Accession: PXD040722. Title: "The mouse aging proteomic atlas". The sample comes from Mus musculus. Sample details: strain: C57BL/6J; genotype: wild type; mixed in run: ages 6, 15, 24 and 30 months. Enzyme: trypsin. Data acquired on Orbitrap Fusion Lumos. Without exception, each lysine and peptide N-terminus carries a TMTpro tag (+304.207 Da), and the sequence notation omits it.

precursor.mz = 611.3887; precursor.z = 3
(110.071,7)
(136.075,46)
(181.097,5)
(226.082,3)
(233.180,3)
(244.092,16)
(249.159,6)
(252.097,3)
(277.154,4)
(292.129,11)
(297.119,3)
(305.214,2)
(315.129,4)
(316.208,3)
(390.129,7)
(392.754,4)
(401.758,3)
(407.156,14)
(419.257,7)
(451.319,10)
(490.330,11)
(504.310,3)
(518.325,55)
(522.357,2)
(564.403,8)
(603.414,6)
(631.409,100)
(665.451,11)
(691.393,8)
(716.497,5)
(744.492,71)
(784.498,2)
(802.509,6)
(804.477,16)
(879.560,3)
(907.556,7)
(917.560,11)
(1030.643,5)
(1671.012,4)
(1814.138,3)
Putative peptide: VESALLLHTLK 0.99
Formula: C72[13C]14H148N16[15N]4O22; Explained intensity: 19%; Backbone bonds with an ion: 7 of 10; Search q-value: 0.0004; Protein's organism: Mus musculus; Residues whose order the peaks leave open: V1-A4
Matched peaks:
(110.071,7) <Imm-H>
(136.075,46) <?>
(181.097,5) <?>
(226.082,3) <?>
(233.180,3) <?>
(244.092,16) <?>
(249.159,6) <?>
(252.097,3) <?>
(277.154,4) <?>
(292.129,11) <?>
(297.119,3) <?>
(305.214,2) <intact tag>
(315.129,4) <?>
(316.208,3) <?>
(390.129,7) <?>
(392.754,4) <y4-H2O^2+>
(401.758,3) <y4^2+>
(407.156,14) <?>
(419.257,7) <?>
(451.319,10) <y1>
(490.330,11) <?>
(504.310,3) <?>
(518.325,55) <?>
(522.357,2) <?>
(564.403,8) <y2>
(603.414,6) <?>
(631.409,100) <?>
(665.451,11) <y3>
(691.393,8) <b4>
(716.497,5) <?>
(744.492,71) <?>
(784.498,2) <y4-H2O>
(802.509,6) <y4>
(804.477,16) <b5>
(879.560,3) <?>
(907.556,7) <?>
(917.560,11) <b6>
(1030.643,5) <b7>
(1671.012,4) <?>
(1814.138,3) <?>